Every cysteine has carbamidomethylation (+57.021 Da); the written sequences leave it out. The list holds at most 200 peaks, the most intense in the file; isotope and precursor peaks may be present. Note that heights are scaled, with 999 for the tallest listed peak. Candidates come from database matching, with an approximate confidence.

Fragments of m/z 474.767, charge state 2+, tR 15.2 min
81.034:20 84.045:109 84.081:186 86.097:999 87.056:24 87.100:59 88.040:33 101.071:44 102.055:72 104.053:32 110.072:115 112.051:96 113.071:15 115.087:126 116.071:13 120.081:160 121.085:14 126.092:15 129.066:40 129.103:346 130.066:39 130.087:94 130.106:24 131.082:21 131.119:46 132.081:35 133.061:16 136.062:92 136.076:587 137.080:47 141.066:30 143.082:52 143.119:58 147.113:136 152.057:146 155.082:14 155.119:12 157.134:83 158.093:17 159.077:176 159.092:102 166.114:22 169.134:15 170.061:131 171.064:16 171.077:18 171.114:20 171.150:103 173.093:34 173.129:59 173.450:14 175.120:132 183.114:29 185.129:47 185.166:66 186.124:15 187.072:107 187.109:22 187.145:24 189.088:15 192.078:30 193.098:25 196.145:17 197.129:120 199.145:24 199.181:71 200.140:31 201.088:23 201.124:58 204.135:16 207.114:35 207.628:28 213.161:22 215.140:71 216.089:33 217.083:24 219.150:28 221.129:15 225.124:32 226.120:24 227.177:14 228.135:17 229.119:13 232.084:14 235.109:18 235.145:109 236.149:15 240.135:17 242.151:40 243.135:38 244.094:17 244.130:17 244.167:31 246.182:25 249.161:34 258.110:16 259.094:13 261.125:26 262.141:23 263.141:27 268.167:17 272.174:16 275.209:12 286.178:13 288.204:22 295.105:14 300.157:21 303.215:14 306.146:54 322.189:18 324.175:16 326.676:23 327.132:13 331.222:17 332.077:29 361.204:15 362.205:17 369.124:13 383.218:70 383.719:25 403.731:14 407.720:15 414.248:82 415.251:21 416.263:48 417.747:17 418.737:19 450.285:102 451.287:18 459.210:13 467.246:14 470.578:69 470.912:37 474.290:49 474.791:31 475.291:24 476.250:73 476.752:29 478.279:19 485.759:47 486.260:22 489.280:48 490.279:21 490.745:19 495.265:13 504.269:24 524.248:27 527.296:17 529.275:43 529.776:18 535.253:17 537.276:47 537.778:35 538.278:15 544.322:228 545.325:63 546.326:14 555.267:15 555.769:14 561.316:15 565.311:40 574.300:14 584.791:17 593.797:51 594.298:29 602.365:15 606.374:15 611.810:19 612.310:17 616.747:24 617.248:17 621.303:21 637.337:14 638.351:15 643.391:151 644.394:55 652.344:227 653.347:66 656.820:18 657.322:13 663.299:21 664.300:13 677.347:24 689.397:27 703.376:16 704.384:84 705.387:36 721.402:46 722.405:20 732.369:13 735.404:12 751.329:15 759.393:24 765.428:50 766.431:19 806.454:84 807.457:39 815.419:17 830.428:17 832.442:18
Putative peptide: AAYVQQLR (near certain)
PTMs: none
Elemental formula: C42H69N13O12
Explained intensity: 30%
Bond coverage: 6 of 7
Marked peaks: 84.045 immonium Q-NH3 | 86.097 immonium L/I | 87.100 immonium L/I isotope | 101.071 immonium Q | 115.087 a2 | 136.076 immonium Y | 137.080 immonium Y isotope | 143.082 b2 | 158.093 y1-NH3 | 175.120 y1 | 288.204 y2 | 306.146 b3 | 403.731 y6++ | 416.263 y3 | 527.296 y4-NH3 | 544.322 y4 | 545.325 y4 isotope | 546.326 y4 2nd isotope | 643.391 y5 | 644.394 y5 isotope | 806.454 y6 | 807.457 y6 isotope
Probably co-isolated: DAASISVAGR (2+, m/z 473.75): 187.072 b2 | 258.110 b3 | 489.280 y5 | 602.365 y6 | 689.397 y7

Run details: Conditions of this sample: organism: mouse cecal microbiota; treatment: 100% U-13C glucose labelling; medium: deoxygenated M9 medium with 0.3 g/L sodium thioglycolate; setting: anaerobic incubation. The protease used was trypsin. The instrument in this experiment was Orbitrap Fusion Lumos; ions were fragmented by HCD.